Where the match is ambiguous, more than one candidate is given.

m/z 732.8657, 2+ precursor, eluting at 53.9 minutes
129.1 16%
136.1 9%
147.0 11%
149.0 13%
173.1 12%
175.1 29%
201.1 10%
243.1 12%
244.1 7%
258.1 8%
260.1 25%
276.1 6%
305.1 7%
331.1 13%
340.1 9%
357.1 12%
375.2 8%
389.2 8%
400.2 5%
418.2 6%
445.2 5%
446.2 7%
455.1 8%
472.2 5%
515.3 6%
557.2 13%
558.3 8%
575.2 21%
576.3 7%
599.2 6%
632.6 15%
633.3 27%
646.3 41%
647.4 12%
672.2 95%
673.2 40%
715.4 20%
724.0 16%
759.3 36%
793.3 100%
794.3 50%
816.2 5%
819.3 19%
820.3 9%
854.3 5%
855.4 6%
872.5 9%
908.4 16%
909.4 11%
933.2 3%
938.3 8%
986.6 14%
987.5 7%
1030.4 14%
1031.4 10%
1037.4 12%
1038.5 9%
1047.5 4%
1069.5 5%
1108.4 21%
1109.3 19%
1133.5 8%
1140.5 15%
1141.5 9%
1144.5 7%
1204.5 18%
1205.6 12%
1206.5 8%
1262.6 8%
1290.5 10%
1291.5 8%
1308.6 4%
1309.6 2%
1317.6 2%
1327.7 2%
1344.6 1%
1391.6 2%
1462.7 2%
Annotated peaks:
175.1 y1
646.3 y5
793.3 y6
908.4 y7
455.1 y7++
1037.4 y8
1108.4 y9
633.3 y10++
201.1 b2
357.1 b3
557.2 b5
672.2 b6
819.3 b7
1030.4 b9
1290.5 b11
305.1 y2-NH3
418.2 y3-NH3
340.1 b3-NH3
173.1 a2
400.2 a4
724.0 prec-H2O++
647.4 y5 isotope
673.2 b6 isotope
794.3 y6 isotope
820.3 b7 isotope
909.4 y7 isotope
1031.4 b9 isotope
1038.5 y8 isotope
1291.5 b11 isotope
Best match: AERAEDFPNLFR (0.99)
Modified residues: none
Theoretical neutral mass: 1463.7157 Da
Mass error: +0.8 ppm
Explained intensity: 58%
Bonds covered: 8 of 11
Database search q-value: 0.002
From protein: acetyl-CoA carboxylase (LOC108715603, A0A1L8HZX3)
Protein's organism: Xenopus laevis
Observed mass: 1463.717 Da
Peptide ends: one end was not made by the enzyme
Residues the ladder does not order: A1-E2, P8-N9, L10-F11

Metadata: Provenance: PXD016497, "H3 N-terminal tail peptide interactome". The sample originates from Xenopus laevis. Conditions of this sample: material: egg extract; extract: biotinylated H3.3 N-terminal tail peptide pull-down, streptavidin beads. The peptides result from digestion with trypsin. For these measurements the instrument was Orbitrap Fusion and fragmentation was done by HCD. The fragment scans are low resolution (about ±0.5 m/z).